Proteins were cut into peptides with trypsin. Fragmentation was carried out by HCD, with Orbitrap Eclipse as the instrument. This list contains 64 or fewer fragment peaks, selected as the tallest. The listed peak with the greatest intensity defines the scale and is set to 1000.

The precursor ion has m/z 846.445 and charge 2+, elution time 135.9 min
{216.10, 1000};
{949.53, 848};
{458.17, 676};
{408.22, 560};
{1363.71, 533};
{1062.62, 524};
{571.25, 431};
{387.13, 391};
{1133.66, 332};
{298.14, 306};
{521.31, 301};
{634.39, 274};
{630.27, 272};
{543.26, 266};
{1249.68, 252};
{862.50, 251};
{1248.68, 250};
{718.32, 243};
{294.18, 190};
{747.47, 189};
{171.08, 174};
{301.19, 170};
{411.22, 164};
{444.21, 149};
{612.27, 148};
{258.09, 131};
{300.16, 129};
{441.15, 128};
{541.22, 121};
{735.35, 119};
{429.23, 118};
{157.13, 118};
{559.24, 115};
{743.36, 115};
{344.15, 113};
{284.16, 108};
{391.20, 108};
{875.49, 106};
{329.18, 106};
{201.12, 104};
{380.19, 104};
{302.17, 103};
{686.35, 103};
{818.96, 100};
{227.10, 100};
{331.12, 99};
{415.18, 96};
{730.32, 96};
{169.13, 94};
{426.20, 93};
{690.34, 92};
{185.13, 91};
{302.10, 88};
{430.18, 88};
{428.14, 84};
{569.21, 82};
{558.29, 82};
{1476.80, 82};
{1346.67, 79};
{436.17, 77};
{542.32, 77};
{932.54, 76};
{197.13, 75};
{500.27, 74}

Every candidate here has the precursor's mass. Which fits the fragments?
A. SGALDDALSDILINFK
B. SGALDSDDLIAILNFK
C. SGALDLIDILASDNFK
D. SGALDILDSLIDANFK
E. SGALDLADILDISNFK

A, which is SGALDDALSDILINFK.

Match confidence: very strong, 99%
Annotation:
216.10,b3
949.53,y8
408.22,y3
1363.71,y12
1062.62,y9
1133.66,y10
521.31,y4
634.39,y5
630.27,b7
1249.68,y11 M+1
862.50,y7
1248.68,y11
294.18,y2
747.47,y6
301.19,a4
444.21,b5
612.27,b7-18
300.16,ALD internal
541.22,b6-18
429.23,LSDI internal
157.13,AL-28 internal
559.24,b6
743.36,b8
344.15,LDD internal
391.20,y3-17
329.18,b4
201.12,LS internal
415.18,ALDD internal
426.20,b5-18
185.13,AL internal
302.10,DDA internal
1476.80,y13
1346.67,y12-17